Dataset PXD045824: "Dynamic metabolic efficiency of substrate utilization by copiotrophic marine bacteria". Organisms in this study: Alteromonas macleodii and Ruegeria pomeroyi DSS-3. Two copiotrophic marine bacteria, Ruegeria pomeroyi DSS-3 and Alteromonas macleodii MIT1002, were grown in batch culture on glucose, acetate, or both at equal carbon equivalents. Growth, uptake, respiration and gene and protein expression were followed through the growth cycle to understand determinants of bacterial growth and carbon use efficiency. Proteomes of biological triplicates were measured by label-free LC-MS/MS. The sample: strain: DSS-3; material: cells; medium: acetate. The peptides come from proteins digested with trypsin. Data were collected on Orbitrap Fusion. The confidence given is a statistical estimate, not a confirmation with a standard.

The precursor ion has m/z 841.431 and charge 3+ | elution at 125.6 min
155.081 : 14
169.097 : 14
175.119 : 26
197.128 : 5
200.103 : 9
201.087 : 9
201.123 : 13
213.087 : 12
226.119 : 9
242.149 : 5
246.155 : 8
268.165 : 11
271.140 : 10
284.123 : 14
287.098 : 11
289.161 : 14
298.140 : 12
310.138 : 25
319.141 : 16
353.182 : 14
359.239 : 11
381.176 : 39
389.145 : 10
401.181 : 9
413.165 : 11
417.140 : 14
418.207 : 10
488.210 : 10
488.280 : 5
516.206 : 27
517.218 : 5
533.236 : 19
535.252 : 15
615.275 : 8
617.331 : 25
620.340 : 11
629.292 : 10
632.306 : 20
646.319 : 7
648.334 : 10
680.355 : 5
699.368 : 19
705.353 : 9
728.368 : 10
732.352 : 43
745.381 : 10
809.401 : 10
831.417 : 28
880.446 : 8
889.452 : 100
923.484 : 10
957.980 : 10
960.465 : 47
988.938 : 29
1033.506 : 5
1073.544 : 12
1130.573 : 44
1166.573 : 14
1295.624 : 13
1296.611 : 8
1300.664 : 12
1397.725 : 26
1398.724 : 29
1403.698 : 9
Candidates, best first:
* VDNGFVIPPDAPGLGIEVDEELAR [0.99]
Molecular formula: C112H176N28O38
Calculated monoisotopic mass: 2521.2700 Da
Matched intensity: 70%
Backbone bonds with an ion: 15 of 23
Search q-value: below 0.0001
Precursor neutral mass: 2521.271 Da
Residues whose order the peaks leave open: V1-F5, P8-A11, G13-L14
Peak annotations:
* 889.45 = y17^2+
* 960.47 = y8
* 1130.57 = y10
* 732.35 = y6
* 381.18 = internal PPDA
* 1398.72 = y13 iso1
* 831.42 = y7
* 516.21 = b5-NH3
* 175.12 = y1
* 1397.73 = y13
* 617.33 = y5
* 310.14 = internal PPD
* 632.31 = b6
* 533.24 = b5
* 699.37 = y13^2+
* 319.14 = internal NGF
* 535.25 = internal PPDAPG
* 155.08 = internal PG
* 169.10 = internal AP
* 284.12 = internal PDA
* 1300.66 = y12
* 1073.54 = y9
* 213.09 = internal PD
* 268.17 = internal PGL
* 359.24 = y3
* 287.10 = internal DNG
* 418.21 = internal NGFV
* 728.37 = b7-NH3
* 745.38 = b7
* 226.12 = internal APG
* 615.28 = b6-NH3
* 880.45 = y17-H2O^2+
* 246.16 = y2
* 488.28 = y4